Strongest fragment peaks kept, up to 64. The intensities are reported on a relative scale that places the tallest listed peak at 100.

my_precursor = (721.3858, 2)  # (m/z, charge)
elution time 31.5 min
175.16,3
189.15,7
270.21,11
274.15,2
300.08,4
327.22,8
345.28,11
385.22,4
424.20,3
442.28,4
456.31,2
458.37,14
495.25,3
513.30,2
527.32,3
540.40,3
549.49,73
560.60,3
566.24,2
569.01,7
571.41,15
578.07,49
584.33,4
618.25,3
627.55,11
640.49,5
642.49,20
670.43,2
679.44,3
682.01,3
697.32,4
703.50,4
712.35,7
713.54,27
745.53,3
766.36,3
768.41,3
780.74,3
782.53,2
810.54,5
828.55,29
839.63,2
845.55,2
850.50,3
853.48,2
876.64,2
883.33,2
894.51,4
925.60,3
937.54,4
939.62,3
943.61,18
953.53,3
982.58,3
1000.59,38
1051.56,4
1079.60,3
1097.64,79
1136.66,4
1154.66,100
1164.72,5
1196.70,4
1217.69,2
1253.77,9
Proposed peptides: unassigned
Precursor neutral mass: 1440.757 Da

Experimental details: Enzymatic digestion was performed using trypsin. Acquired on Orbitrap Fusion Lumos. Fragment tolerance: 0.5 m/z.